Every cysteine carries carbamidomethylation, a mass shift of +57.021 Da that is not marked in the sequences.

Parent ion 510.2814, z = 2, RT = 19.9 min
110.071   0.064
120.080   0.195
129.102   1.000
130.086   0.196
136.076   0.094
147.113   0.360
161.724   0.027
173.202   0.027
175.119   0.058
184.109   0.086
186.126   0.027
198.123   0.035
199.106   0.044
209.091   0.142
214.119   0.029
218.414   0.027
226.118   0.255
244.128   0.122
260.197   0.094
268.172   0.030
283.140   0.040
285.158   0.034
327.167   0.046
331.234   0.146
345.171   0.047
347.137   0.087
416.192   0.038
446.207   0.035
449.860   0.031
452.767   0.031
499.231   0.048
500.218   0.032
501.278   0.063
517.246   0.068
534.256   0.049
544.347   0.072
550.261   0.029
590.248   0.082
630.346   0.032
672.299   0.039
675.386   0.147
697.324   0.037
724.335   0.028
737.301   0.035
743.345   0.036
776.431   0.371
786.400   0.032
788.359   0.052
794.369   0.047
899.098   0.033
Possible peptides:
#1 DKTMNVAIK (99%)
Elemental formula: C43H78N12O14S
Bond coverage: 7 of 8
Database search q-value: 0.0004
Precursor neutral mass: 1018.548 Da
Order not shown by the fragments: N5-V6
Peak identities:
  129.102 y1-H2O
  130.086 y1-NH3
  147.113 y1
  214.119 NV internal
  226.118 b2-H2O
  244.128 b2
  260.197 y2
  285.158 NVA internal
  327.167 b3-H2O
  331.234 y3
  347.137 TMN internal
  446.207 TMNV internal
  452.767 y8²⁺
  501.278 parent-H2O²⁺
  544.347 y5
  672.299 b6-NH3
  675.386 y6
  743.345 b7-NH3
  776.431 y7

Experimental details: Conditions of this sample: organism: Plasmodium falciparum. Proteins were proteolysed with trypsin. Peptide fragmentation: HCD.